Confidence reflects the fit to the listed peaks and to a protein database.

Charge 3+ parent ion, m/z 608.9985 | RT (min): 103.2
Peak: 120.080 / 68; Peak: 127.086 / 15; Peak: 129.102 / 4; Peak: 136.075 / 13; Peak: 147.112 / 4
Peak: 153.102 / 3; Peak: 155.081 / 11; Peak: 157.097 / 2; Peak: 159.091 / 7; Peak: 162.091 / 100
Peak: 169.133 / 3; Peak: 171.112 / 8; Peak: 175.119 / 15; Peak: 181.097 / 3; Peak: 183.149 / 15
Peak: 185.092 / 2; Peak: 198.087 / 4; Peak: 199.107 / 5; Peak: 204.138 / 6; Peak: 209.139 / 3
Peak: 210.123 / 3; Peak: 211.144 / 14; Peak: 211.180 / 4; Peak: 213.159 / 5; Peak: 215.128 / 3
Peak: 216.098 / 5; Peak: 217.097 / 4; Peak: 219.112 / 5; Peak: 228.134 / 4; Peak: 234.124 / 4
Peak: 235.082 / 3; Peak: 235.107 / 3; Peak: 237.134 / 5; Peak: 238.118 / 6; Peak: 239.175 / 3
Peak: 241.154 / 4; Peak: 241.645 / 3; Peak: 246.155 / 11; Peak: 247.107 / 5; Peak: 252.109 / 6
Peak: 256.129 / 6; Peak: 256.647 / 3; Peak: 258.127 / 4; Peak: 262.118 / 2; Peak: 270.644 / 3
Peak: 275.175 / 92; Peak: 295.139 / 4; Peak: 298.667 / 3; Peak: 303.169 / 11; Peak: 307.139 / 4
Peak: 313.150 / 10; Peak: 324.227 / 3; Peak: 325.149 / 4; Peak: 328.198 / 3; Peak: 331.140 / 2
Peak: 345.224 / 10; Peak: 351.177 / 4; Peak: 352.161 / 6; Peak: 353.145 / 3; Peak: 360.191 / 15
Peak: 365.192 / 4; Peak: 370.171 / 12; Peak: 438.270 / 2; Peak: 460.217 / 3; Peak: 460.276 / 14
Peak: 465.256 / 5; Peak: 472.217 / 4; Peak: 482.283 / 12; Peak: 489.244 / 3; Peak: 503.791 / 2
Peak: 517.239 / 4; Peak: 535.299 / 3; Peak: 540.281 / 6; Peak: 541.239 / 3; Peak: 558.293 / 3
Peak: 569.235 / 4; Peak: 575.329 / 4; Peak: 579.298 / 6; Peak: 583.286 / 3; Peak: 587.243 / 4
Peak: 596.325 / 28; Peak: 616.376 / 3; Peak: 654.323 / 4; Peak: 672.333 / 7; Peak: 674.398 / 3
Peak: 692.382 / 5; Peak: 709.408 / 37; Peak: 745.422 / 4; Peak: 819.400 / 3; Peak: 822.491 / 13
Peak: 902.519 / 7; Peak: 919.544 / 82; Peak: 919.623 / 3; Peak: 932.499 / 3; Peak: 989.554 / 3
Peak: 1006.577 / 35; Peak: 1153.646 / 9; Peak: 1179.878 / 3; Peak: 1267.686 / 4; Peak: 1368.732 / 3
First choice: [+26.0157]-LYGPTNFSPIINHVAR
Reliability: high, 90%
Mods: an acetaldehyde adduct on the N-terminus
Theoretical neutral mass: 1823.9683 Da
Matched intensity: 75%
Cleavages seen: 14 of 15
Protein: Copine-3 (CPNE3, O75131)
Residues the ladder does not order: L1-Y2
Fragment ions:
- immonium F, 120.080
- GP-28 internal, 127.086
- immonium Y, 136.075
- GP internal, 155.081
- SP-28 internal, 157.097
- VA internal, 171.112
- y1, 175.119
- PT-18 internal, 181.097
- PI-28 internal, 183.149
- SP internal, 185.092
- TN-18 internal, 198.087
- PT internal, 199.107
- HV-28 internal, 209.139
- PI internal, 211.144
- TN internal, 216.098
- FS-18 internal, 217.097
- IN internal, 228.134
- NF-28 internal, 234.124
- FS internal, 235.107
- HV internal, 237.134
- GPT-18 internal, 238.118
- y4^2, 241.645
- y2, 246.155
- NH internal, 252.109
- GPT internal, 256.129
- NF internal, 262.118
- a2, 275.175
- PTN-18 internal, 295.139
- y5^2, 298.667
- b2, 303.169
- PTN internal, 313.150
- PII internal, 324.227
- y3-17, 328.198
- y3, 345.224
- NHV internal, 351.177
- b3, 360.191
- INH internal, 365.192
- GPTN internal, 370.171
- PIIN internal, 438.270
- PTNF internal, 460.217
- y8^2, 460.276
- y4-17, 465.256
- y4, 482.283
- y9^2, 503.791
- b5-18, 540.281
- b5, 558.293
- PIINH internal, 575.329
- y5-17, 579.298
- y5, 596.325
- b6-18, 654.323
- b6, 672.333
- PIINHV internal, 674.398
- y6-17, 692.382
- y6, 709.408
- b7, 819.400
- y7, 822.491
- y8-17, 902.519
- y8, 919.544
- y9-17, 989.554
- y9, 1006.577
- y10, 1153.646
- y11, 1267.686
- y12, 1368.732

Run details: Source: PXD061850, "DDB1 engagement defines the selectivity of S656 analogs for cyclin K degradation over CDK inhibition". The sample comes from Homo sapiens. Sample conditions: strain: OCI-AML5; material: cells. Enzyme: trypsin. Fragmentation: HCD; instrument: Q Exactive HF.